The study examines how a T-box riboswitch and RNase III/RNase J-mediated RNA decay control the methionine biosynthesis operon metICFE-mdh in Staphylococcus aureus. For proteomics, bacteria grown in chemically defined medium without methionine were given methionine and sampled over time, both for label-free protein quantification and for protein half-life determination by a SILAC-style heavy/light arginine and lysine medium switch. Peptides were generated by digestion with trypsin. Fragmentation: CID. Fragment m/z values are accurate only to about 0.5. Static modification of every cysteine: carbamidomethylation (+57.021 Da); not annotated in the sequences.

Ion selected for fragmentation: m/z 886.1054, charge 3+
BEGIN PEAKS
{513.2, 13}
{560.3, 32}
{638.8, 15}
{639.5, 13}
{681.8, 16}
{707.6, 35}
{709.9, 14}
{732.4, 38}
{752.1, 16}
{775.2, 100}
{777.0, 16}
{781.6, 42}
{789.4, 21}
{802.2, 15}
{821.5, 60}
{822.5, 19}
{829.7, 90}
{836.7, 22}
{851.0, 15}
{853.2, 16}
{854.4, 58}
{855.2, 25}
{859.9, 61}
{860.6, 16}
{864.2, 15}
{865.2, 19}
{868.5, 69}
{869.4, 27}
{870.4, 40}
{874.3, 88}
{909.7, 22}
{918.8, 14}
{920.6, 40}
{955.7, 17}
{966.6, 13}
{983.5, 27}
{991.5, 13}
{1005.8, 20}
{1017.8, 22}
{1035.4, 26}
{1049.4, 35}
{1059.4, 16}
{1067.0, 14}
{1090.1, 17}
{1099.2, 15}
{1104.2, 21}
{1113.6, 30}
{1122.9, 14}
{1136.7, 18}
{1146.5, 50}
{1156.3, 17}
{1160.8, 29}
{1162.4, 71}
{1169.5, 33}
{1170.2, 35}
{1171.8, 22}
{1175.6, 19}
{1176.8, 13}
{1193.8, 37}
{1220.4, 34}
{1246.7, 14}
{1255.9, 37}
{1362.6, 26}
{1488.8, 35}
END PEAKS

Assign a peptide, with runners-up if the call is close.
KSDEPIALTYDETGTDVNFGALTAK, probability 0.99

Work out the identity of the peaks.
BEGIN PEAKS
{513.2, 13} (none)
{560.3, 32} (y6)
{638.8, 15} (none)
{639.5, 13} (none)
{681.8, 16} (b12^2)
{707.6, 35} (y7)
{709.9, 14} (none)
{732.4, 38} (b13^2)
{752.1, 16} (b14-H2O^2)
{775.2, 100} (none)
{777.0, 16} (none)
{781.6, 42} (none)
{789.4, 21} (none)
{802.2, 15} (none)
{821.5, 60} (y8)
{822.5, 19} (y8 M+1)
{829.7, 90} (none)
{836.7, 22} (none)
{851.0, 15} (none)
{853.2, 16} (none)
{854.4, 58} (b8)
{855.2, 25} (b8 M+1)
{859.9, 61} (none)
{860.6, 16} (none)
{864.2, 15} (none)
{865.2, 19} (none)
{868.5, 69} (none)
{869.4, 27} (none)
{870.4, 40} (none)
{874.3, 88} (none)
{909.7, 22} (b17-H2O^2)
{918.8, 14} (b17^2)
{920.6, 40} (y9)
{955.7, 17} (b9)
{966.6, 13} (b18-H2O^2)
{983.5, 27} (none)
{991.5, 13} (none)
{1005.8, 20} (none)
{1017.8, 22} (none)
{1035.4, 26} (y10)
{1049.4, 35} (b19^2)
{1059.4, 16} (none)
{1067.0, 14} (none)
{1090.1, 17} (none)
{1099.2, 15} (y21^2)
{1104.2, 21} (b21-H2O^2)
{1113.6, 30} (none)
{1122.9, 14} (none)
{1136.7, 18} (y11)
{1146.5, 50} (none)
{1156.3, 17} (none)
{1160.8, 29} (b22-H2O^2)
{1162.4, 71} (none)
{1169.5, 33} (b22^2)
{1170.2, 35} (none)
{1171.8, 22} (none)
{1175.6, 19} (none)
{1176.8, 13} (none)
{1193.8, 37} (y12)
{1220.4, 34} (b23^2)
{1246.7, 14} (b24-H2O^2)
{1255.9, 37} (b24^2)
{1362.6, 26} (b12)
{1488.8, 35} (none)
END PEAKS

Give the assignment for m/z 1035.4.
m/z 1035.4 is identified as y10, representing the last 10 residues (DVNFGALTAK), charge 1+.

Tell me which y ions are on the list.
y6, y7, y8, y9, y10, y11, y12 and y21.